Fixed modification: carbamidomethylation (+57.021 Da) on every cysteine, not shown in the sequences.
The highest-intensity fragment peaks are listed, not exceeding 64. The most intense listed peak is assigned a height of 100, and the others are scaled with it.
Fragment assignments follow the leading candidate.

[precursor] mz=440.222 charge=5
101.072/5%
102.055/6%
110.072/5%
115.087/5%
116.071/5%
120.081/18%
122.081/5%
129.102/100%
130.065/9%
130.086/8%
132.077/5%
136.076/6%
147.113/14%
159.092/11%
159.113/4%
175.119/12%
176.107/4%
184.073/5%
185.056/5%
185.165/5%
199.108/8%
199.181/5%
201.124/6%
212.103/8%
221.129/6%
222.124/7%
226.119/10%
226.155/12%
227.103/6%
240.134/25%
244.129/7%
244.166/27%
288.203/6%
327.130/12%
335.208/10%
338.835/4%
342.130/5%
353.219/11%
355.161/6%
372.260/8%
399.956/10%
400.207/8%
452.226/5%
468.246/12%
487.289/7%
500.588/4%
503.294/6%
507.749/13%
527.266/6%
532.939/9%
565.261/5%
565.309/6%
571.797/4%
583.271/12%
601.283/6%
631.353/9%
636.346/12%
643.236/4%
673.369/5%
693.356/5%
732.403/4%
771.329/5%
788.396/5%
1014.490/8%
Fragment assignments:
147.113 → y1 +K
244.166 → y2 +P
372.260 → y3 +K
487.289 → y4 +D
673.369 → y5 +W
788.396 → y6 +D
1014.490 → y8 +PE
507.749 → y8^2+
338.835 → y8^3+
571.797 → y9^2+ +K
693.356 → y11^2+ +DK
500.588 → y12^3+ +N
532.939 → y13^3+ +P
601.283 → b5
129.102 → y1-H2O
130.086 → y1-NH3
226.155 → y2-H2O
240.134 → b2-H2O
353.219 → b3-H2O
468.246 → b4-H2O
583.271 → b5-H2O
102.055 → a1
327.130 → DPN internal
342.130 → PED internal
643.236 → PEDWD internal
771.329 → PEDWDK internal
159.092 → imm. W
Candidate peptides:
1. EKIDDPNDKKPEDWDKPK	99%
Mods: none
Theoretical neutral mass: 2196.0699 Da
Intensity explained: 57%
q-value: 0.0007
Neutral mass: 2196.074 Da
Residues whose order the peaks leave open: E1-D5, D8-K9, P11-E12

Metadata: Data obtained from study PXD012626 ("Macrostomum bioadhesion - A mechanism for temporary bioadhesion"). Material from Macrostomum lignano was analysed. Conditions of this sample: strain: DV1. The protease here was trypsin. The measurements used Q Exactive as the mass spectrometer and HCD for fragmentation.